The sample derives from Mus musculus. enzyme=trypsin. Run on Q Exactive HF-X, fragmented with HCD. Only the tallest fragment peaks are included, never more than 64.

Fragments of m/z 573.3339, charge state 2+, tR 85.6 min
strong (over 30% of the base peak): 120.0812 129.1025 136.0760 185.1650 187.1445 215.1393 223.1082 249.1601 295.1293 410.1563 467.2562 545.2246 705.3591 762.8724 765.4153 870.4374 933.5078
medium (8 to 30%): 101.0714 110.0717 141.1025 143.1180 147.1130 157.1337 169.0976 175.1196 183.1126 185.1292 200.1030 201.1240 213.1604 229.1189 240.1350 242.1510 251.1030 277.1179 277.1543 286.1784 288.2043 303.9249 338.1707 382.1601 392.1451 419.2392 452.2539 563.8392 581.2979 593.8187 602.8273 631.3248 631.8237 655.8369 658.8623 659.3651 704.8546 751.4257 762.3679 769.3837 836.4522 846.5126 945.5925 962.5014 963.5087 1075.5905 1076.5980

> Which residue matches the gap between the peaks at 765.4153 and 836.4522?
The interval measures 71.0369 and matches alanine (A), residue mass 71.0371.

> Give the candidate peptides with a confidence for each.
VIPAALEAFSK
Est. probability: 0.99
Alternatives: none

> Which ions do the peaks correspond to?
y9(2+): 467.2562
imm(F): 120.0812
a2: 185.1650
y9: 933.5078
y1-H2O: 129.1025
y7: 765.4153
y8: 836.4522
y1: 147.1130
y5: 581.2979
b2: 213.1604
int. PAA: 240.1350
y4: 452.2539

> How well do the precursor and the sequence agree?
The calculated m/z comes out at 573.3319, for an error of +3.5 ppm.

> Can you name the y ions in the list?
y1, y4, y5, y7, y8 and y9.

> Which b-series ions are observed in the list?
b2.